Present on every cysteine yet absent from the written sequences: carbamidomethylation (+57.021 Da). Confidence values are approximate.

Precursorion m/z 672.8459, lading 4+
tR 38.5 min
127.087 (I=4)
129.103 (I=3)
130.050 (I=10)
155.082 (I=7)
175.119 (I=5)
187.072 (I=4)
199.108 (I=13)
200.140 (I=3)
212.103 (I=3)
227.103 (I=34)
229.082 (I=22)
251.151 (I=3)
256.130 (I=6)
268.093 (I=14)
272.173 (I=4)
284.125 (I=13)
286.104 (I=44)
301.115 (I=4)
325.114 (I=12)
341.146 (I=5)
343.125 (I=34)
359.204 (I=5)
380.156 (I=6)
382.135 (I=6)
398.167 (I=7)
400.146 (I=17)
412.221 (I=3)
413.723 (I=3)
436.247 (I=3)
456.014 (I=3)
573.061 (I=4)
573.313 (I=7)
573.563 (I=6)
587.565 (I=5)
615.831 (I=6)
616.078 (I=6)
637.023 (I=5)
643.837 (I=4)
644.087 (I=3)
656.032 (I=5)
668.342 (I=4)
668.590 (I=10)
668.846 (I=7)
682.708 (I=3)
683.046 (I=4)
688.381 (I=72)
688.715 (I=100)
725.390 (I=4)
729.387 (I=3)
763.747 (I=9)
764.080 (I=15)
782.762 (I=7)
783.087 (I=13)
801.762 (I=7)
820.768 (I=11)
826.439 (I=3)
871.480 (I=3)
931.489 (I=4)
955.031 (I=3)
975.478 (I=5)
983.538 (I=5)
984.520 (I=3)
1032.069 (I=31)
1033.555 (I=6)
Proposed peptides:
- [Acetyl]-GEGGGPEPGPANAKWLKEGQNQLRR	probable
Theoretical neutral mass: 2687.3528 Da
Intensity explained: 80%
Source protein: Amyloid beta precursor protein binding family B member 1 (APBB1, O00213)
Position in protein: 55-79
Species: Homo sapiens
Measured neutral mass: 2687.354 Da
Interpreted peaks:
688.72  y18^3 isotope
688.38  y18^3
286.10  b3
227.10  internal PE
343.13  b4
1032.07  y18^2
229.08  b2
400.15  b5
764.08  y20^3 isotope
268.09  b3-H2O
199.11  internal PE-CO
284.13  internal GPE
325.11  b4-H2O
820.77  y23^3
668.59  prec-NH3^4
763.75  y20^3
155.08  internal GP
801.76  y22^3
668.85  prec-NH3^4 isotope
382.14  b5-H2O
616.08  y23^4 isotope
615.83  y23^4
341.15  internal GGPE
175.12  y1
983.54  y17^2
656.03  y17^3
637.02  y16^3
668.34  prec-H2O^4
127.09  internal GP-CO
301.12  internal EGGG
187.07  internal EG
955.03  y16^2
436.25  y7^2
871.48  y7
200.14  internal AK
212.10  internal GGP

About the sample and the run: Sample organism: Homo sapiens. Fragmentation = HCD.